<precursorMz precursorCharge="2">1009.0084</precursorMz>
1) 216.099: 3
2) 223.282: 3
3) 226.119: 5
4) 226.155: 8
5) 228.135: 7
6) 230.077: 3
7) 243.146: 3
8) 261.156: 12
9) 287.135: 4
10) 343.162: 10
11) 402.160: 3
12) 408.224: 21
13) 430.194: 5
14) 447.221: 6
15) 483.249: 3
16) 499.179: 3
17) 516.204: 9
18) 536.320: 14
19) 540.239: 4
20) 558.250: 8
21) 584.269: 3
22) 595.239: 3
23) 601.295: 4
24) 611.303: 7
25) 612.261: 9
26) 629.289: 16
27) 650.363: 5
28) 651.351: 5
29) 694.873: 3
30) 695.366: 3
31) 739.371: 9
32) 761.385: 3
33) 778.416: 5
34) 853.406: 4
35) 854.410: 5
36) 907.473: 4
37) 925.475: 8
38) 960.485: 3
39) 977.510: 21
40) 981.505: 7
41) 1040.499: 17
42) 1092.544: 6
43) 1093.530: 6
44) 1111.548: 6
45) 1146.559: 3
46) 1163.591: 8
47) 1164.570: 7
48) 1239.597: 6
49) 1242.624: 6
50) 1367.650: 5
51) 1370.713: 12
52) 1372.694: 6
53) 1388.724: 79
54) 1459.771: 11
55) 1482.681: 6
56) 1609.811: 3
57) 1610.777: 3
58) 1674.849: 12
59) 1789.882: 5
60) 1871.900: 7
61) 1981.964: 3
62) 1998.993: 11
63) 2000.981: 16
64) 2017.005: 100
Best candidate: LNDSQAPKADAQQNKFNK - high
Modified residues: none; Formula: C85H137N27O30; Precursor error: -0.1 ppm; Matched intensity: 78%; Bond coverage: 14 of 17; Source protein: Immunoglobulin G-binding protein A (spa, P38507); Location: 85-102; Taxon: Staphylococcus aureus; Measured neutral mass: 2016.002 Da; Order not fixed by the main ion series: L1-N2, P7-K8, N17-K18
What each peak is: 2017.005 prec; 1388.724 y12; 408.224 y3; 977.510 y8; 1040.499 b10; 629.289 b6; 536.320 y4; 1674.849 y15; 261.156 y2; 1370.713 y12-H2O; 1459.771 y13; 343.162 b3; 612.261 b6-NH3; 558.250 b5; 226.155 PK internal; 925.475 b9; 1163.591 y10; 228.135 b2; 611.303 b12-H2O^2+; 1239.597 b12; 1111.548 b11; 1092.544 y9; 1093.530 b11-H2O; 778.416 y6; 650.363 y5; 430.194 b4; 1367.650 b13; 1789.882 y16; 540.239 b5-H2O; 287.135 SQA internal; 601.295 a6; 907.473 b9-H2O; 402.160 DSQA internal; 1146.559 y10-NH3; 216.099 SQ internal; 761.385 y6-NH3; 1609.811 b15; 230.077 ND internal; 694.873 y12^2+; 243.146 y2-H2O; 960.485 y8-NH3

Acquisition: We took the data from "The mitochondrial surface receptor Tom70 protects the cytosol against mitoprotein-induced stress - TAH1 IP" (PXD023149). The sample was sourced from Saccharomyces cerevisiae. Recorded for this sample: material: cell lysate; extract: GFP-Trap immunoprecipitate. Protease: trypsin. The measurements were made on Q Exactive HF. These are deconvoluted peaks, so an ion of higher charge, the precursor included, can appear at its 1+ m/z.